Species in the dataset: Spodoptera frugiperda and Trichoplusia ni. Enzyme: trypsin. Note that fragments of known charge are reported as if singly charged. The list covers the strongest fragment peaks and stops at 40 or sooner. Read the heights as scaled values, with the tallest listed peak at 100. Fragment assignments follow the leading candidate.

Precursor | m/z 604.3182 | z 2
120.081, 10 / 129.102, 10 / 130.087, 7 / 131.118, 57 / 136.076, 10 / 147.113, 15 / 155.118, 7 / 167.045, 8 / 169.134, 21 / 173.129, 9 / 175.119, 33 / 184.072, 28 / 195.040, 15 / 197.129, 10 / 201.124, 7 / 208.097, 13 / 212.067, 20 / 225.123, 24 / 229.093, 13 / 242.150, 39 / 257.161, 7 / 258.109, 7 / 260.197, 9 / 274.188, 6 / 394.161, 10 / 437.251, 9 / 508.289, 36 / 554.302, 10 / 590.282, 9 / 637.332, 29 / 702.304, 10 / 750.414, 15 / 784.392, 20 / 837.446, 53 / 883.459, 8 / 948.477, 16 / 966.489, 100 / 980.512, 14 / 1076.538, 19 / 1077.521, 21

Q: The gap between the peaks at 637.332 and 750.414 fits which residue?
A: Measured gap 113.082 versus residue mass 113.084: a match to leucine or isoleucine (L/I).

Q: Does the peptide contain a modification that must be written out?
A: None to report.

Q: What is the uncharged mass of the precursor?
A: The expression (m/z − 1.00728) × 2 evaluates to 1206.622 Da.

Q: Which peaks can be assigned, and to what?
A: 175.119 [y1 +R], 274.188 [y2 +V], 437.251 [y3 +Y], 508.289 [y4 +A], 637.332 [y5 +E], 750.414 [y6 +L], 837.446 [y7 +S], 966.489 [y8 +E], 242.150 [b2 +LQ], 257.161 [y2-NH3], 948.477 [y8-H2O], 1076.538 [y9-H2O], 1077.521 [y9-NH3], 225.123 [b2-NH3], 173.129 [internal SL-CO], 201.124 [internal SL], 258.109 [internal QE], 136.076 [immonium Y]

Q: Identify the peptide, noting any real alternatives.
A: LQESLEAYVR (99%)